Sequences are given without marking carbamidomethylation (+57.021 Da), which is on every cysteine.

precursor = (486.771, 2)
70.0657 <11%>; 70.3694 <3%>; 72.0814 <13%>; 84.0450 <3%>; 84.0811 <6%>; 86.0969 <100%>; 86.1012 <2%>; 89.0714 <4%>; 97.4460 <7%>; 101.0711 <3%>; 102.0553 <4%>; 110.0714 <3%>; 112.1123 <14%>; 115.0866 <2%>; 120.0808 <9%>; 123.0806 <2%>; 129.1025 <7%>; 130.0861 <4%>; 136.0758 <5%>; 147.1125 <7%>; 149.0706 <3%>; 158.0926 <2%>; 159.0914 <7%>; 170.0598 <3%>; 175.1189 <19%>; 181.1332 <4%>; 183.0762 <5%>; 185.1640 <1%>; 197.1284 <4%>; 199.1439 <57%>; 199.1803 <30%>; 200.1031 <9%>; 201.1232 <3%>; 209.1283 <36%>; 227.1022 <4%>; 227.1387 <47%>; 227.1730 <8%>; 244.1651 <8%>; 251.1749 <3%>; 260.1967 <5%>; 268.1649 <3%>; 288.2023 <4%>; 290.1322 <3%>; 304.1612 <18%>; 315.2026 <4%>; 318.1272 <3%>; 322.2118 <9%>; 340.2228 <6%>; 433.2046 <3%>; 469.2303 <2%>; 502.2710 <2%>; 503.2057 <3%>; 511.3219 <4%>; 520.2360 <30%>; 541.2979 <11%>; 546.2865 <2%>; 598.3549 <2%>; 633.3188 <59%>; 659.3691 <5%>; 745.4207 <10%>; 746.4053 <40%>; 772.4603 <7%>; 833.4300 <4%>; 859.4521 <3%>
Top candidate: (+26)-LSILSEER (probable)
Modified residues: an acetaldehyde adduct on the N-terminus | Theoretical neutral mass: 971.5288 Da | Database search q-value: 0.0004 | Protein match: Spectrin alpha chain, non-erythrocytic 1 (Sptan1, P16546) | Protein positions: 442-449
Matched peaks: 84.0450 is imm. E-18, 86.0969 is imm. L/I, 102.0553 is imm. E, 112.1123 is a1, 158.0926 is y1-17, 175.1189 is y1, 199.1439 is a2, 199.1803 is int. IL-28, 201.1232 is int. SI, 209.1283 is b2-18, 227.1387 is b2, 227.1730 is int. IL, 304.1612 is y2, 322.2118 is b3-18, 340.2228 is b3, 433.2046 is y3, 503.2057 is y4-17, 520.2360 is y4, 633.3188 is y5, 746.4053 is y6, 833.4300 is y7

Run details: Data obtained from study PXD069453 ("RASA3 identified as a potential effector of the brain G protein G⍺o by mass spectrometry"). Origin (species): Mus musculus. Sample conditions: material: whole brain lysate immunoprecipitate; treatment: control IgG IP; extract: gel plug in-gel tryptic digest. The enzyme used for digestion was trypsin. Mass spectrometer: Q Exactive Plus. Fragmentation method: HCD.